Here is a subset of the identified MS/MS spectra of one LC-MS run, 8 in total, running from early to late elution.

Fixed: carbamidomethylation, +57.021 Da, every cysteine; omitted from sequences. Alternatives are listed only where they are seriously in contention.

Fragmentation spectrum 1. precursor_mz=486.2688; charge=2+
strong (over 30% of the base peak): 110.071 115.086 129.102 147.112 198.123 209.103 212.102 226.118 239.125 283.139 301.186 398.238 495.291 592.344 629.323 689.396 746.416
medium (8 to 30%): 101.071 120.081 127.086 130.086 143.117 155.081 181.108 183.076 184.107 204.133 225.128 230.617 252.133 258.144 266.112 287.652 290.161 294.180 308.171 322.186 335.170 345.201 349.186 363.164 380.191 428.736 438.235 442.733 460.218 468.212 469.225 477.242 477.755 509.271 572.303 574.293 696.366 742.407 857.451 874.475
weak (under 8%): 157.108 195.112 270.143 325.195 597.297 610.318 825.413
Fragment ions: imm Q = 101.071; internal GP-CO = 127.086; y1-H2O = 129.102; y1-NH3 = 130.086; y1 = 147.112; internal GP = 155.081; internal PP = 195.112; a2 = 198.123; y2 = 204.133; b2 = 226.118; internal GPP = 252.133; b3-NH3 = 266.112; b3 = 283.139; y3 = 301.186; y7^2 = 345.201; internal GPPP = 349.186; b4-NH3 = 363.164; b4 = 380.191; y4 = 398.238; b5-NH3 = 460.218; b5 = 477.242; p-NH3^2 = 477.755; y5 = 495.291; b6 = 574.293; y6 = 592.344; y7 = 689.396; y8 = 746.416; y9-NH3 = 857.451; y9 = 874.475
Putative peptide: PQGPPPPPGK
Certainty: 99%
Alternatives: -
Theoretical neutral mass: 970.5236 Da; Precursor error: -0.6 ppm; Share of listed intensity explained: 62%; Bond coverage: 9 of 9

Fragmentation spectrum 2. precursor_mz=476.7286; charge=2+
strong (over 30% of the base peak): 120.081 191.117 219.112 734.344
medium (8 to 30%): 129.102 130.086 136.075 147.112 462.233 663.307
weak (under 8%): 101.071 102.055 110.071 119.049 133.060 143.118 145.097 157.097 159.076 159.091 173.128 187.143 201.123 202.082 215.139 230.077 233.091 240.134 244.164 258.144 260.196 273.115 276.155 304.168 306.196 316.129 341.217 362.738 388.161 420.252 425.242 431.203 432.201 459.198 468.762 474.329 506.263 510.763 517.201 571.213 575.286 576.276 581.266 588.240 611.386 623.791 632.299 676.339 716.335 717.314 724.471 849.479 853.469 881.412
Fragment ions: imm E = 102.055; imm F = 120.081; y1-H2O = 129.102; y1-NH3 = 130.086; y1 = 147.112; internal AS = 159.076; imm W = 159.091; a2 = 191.117; internal SN = 202.082; b2 = 219.112; y2-H2O = 258.144; y2 = 276.155; internal WE = 316.129; internal SNW = 388.161; y7-H2O^2 = 432.201; internal ASNW = 459.198; y3 = 462.233; internal SNWE = 517.201; y4 = 576.276; y5 = 663.307; y6-H2O = 716.335; y6-NH3 = 717.314; y6 = 734.344; y7 = 881.412
Putative peptide: AFASNWEK
Certainty: 99%
Alternatives: -
Theoretical neutral mass: 951.4450 Da; Precursor error: -2.5 ppm; Share of listed intensity explained: 74%; Bond coverage: 7 of 7

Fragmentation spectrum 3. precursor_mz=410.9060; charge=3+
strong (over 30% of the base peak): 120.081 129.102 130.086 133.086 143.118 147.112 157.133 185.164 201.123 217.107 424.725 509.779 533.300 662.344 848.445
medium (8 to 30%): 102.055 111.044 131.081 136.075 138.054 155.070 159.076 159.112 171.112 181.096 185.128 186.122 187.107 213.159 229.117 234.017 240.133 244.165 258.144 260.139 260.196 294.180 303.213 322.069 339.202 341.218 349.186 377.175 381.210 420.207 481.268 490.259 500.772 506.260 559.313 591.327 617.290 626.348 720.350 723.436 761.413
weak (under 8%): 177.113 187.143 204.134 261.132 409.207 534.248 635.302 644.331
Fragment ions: imm E = 102.055; y1-H2O = 129.102; y1-NH3 = 130.086; internal GL-CO = 143.118; y1 = 147.112; internal SV-CO = 159.112; internal GL = 171.112; a2 = 185.164; internal SV = 187.107; internal LS = 201.123; b2 = 213.159; internal VE = 229.117; internal GLS-H2O = 240.133; internal GLS = 258.144; y2 = 303.213; y6^2 = 381.210; y7^2 = 424.725; y8^2 = 481.268; y9-H2O^2 = 500.772; y9^2 = 509.779; y4 = 533.300; y10^2 = 559.313; y5-H2O = 644.331; y5 = 662.344; y6 = 761.413; y7 = 848.445
Putative peptide: IVGLSVETERK
Certainty: 99%
Alternatives: -
Theoretical neutral mass: 1229.6980 Da; Precursor error: -1.4 ppm; Share of listed intensity explained: 59%; Bond coverage: 9 of 10

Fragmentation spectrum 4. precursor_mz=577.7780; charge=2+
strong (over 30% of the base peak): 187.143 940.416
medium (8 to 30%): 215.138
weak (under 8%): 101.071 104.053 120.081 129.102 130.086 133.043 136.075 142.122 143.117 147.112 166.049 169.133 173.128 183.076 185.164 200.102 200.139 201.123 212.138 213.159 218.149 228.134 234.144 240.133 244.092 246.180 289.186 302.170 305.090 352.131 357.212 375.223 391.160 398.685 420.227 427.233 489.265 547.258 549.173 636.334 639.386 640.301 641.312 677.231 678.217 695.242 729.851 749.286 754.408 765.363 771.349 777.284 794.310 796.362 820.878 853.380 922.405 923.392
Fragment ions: imm F = 120.081; y1-H2O = 129.102; y1-NH3 = 130.086; imm C(cam) = 133.043; y1 = 147.112; internal IS-CO = 173.128; a2 = 187.143; internal IS = 201.123; b2 = 215.138; internal NE = 244.092; y2 = 246.180; b3 = 302.170; internal SGC = 305.090; y3-H2O = 357.212; y3 = 375.223; internal FNE = 391.160; y6^2 = 398.685; y4 = 489.265; y5 = 636.334; y6 = 796.362; y7 = 853.380; y8-H2O = 922.405; y8-NH3 = 923.392; y8 = 940.416
Putative peptide: TISGCFNEVK
Certainty: 99%
Alternatives: -
Theoretical neutral mass: 1153.5438 Da; Precursor error: -2.0 ppm; Share of listed intensity explained: 70%; Bond coverage: 8 of 9

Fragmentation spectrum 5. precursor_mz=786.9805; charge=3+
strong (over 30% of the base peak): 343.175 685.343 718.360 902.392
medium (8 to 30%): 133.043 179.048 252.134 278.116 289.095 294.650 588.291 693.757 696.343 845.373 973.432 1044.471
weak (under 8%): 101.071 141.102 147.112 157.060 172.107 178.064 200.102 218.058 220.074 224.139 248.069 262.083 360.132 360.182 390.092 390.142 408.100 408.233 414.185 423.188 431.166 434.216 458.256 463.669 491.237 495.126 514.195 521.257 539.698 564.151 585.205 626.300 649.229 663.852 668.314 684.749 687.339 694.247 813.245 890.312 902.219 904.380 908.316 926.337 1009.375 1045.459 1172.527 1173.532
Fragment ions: imm Q = 101.071; a1 = 133.043; internal QA-CO = 172.107; y1 = 179.048; internal QA = 200.102; internal GC = 218.058; a2 = 220.074; b2 = 248.069; internal PPG = 252.134; internal TC = 262.083; y2 = 278.116; internal CQ = 289.095; y5^2 = 294.650; y6^2 = 343.175; internal CQA = 360.132; b3-H2O = 390.092; internal TCQ = 390.142; b3 = 408.100; internal PPGR = 408.233; y7^2 = 423.188; internal CQAA = 431.166; y3 = 434.216; y4 = 491.237; b4 = 495.126; b5-H2O = 564.151; y5 = 588.291; y6-NH3 = 668.314; y6 = 685.343; b8 = 813.245; y7 = 845.373; y8 = 902.392; b9-H2O = 908.316; b9 = 926.337; y9 = 973.432; b10-H2O = 1009.375; y10 = 1044.471; y11 = 1172.527
Putative peptide: CSCSSSSGLTCQAAGCPPGRVC
Certainty: 99%
Alternatives: -
Theoretical neutral mass: 2357.9279 Da; Precursor error: -3.5 ppm; Share of listed intensity explained: 69%; Bond coverage: 16 of 21

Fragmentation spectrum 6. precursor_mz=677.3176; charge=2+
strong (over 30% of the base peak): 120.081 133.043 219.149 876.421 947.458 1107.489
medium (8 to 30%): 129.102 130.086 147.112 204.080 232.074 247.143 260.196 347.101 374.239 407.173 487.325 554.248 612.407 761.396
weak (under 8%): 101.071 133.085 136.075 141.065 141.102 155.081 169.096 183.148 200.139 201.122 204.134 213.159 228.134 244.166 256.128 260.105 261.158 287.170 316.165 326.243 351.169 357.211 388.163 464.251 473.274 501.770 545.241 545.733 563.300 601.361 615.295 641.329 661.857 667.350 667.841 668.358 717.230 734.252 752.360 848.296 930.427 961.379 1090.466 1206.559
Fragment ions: imm F = 120.081; y1-H2O = 129.102; y1-NH3 = 130.086; imm C(cam) = 133.043; y1 = 147.112; internal NL-CO = 200.139; internal CA-CO = 204.080; a2 = 219.149; internal NL = 228.134; internal CA = 232.074; b2 = 247.143; internal VC = 260.105; y2 = 260.196; internal CAD = 347.101; y3-NH3 = 357.211; y3 = 374.239; internal CNL = 388.163; b3 = 407.173; y4 = 487.325; y9-H2O^2 = 545.241; y9-NH3^2 = 545.733; y9^2 = 554.248; y5 = 601.361; y6 = 761.396; y7 = 876.421; y8-NH3 = 930.427; y8 = 947.458; y9-NH3 = 1090.466; y9 = 1107.489; y10 = 1206.559
Putative peptide: FVCADCNLNLK
Certainty: 99%
Alternatives: -
Theoretical neutral mass: 1352.6217 Da; Precursor error: -0.8 ppm; Share of listed intensity explained: 83%; Bond coverage: 10 of 10

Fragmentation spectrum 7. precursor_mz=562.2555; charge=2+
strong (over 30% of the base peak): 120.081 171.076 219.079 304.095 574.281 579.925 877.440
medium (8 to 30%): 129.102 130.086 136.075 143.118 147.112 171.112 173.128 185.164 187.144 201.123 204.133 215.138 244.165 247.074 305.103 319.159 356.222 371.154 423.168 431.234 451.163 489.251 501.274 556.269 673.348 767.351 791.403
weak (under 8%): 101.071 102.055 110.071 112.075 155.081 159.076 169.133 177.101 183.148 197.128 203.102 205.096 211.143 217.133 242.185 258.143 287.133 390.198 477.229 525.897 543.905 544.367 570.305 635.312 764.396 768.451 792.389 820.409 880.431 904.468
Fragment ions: imm F = 120.081; y1-H2O = 129.102; y1-NH3 = 130.086; y1 = 147.112; internal SA = 159.076; internal VP-CO = 169.133; internal GF-CO = 177.101; internal VP = 197.128; y2 = 204.133; internal GF = 205.096; a2 = 219.079; b2 = 247.074; b3 = 304.095; y3 = 319.159; internal PSAD = 371.154; y4 = 390.198; a4 = 423.168; b4 = 451.163; y5 = 477.229; y6-H2O = 556.269; y6 = 574.281; y7 = 673.348; y8 = 820.409; y9 = 877.440
Putative peptide: DMGFVPSADGK
Certainty: 99%
Alternatives: -
Theoretical neutral mass: 1122.5016 Da; Precursor error: -4.5 ppm; Share of listed intensity explained: 56%; Bond coverage: 9 of 10

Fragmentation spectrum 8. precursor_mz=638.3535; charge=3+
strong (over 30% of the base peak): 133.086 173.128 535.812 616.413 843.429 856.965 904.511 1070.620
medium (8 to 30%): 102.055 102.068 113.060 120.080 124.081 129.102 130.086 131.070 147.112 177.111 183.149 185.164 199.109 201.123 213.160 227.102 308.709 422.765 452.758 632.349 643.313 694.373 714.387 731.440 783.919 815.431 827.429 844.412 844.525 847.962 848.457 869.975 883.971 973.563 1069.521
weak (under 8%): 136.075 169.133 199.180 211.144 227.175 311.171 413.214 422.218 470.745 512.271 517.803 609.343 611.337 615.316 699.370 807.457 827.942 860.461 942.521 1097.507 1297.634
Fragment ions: imm E = 102.055; y1-H2O = 129.102; y1-NH3 = 130.086; y1 = 147.112; a2 = 173.128; internal EP-CO = 199.109; b2 = 201.123; internal EP = 227.102; y5^2 = 308.709; b8-H2O^2 = 413.214; b8^2 = 422.218; y7^2 = 422.765; b9^2 = 470.745; y9^2 = 535.812; y16^3 = 609.343; y5 = 616.413; p-H2O^3 = 632.349; b7 = 714.387; y6 = 731.440; b14^2 = 783.919; a8 = 815.431; b15^2 = 827.429; b8 = 843.429; y7 = 844.525; y15-H2O^2 = 847.962; y15-NH3^2 = 848.457; y15^2 = 856.965; b16^2 = 883.971; y8 = 973.563; b10 = 1069.521; y9 = 1070.620; b12 = 1297.634
Putative peptide: SLGTRQAEPELDLRSIK
Certainty: 99%
Alternatives: -
Theoretical neutral mass: 1912.0378 Da; Precursor error: +0.5 ppm; Share of listed intensity explained: 66%; Bond coverage: 11 of 16

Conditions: This sample is of Homo sapiens origin. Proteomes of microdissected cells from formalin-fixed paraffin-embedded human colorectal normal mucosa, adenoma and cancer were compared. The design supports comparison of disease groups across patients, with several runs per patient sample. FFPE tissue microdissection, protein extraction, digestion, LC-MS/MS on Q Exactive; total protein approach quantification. Sample conditions: material: colorectal tissue, microdissected cells (FFPE); clinical group: normal mucosa. Precursors were fragmented using HCD.